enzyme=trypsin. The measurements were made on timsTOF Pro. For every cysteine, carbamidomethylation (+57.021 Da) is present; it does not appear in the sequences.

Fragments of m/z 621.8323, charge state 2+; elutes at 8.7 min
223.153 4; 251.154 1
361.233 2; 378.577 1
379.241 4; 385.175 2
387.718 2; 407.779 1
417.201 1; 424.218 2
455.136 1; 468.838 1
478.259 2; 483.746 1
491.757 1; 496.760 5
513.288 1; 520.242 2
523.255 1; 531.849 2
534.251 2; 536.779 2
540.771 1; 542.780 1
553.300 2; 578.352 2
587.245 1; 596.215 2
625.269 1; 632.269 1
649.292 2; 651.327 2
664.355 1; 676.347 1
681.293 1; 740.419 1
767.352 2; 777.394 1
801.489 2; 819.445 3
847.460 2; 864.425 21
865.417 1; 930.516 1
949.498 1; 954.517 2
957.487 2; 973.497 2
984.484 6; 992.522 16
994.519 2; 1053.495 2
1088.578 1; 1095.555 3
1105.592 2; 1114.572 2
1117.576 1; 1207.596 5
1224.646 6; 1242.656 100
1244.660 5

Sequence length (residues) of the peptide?
The peptide is 11 residues long.

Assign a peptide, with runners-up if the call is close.
HLKPTGANYNK
Confidence: 0.99
Other candidates: none in contention

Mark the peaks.
y3 424.218; y8 864.425; y9 992.522; y9 2+ 496.760; y10 1105.592; y10 2+ 553.300; b2 251.154; b3 379.241; b8 819.445; b9 2+ 491.757; y6-NH3 649.292; y10-NH3 1088.578; b3-H2O 361.233; a2 223.153; p 1242.656

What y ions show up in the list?
y3, y8, y9 and y10.

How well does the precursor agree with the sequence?
The theoretical m/z is 621.8331, which gives an error of -1.3 ppm.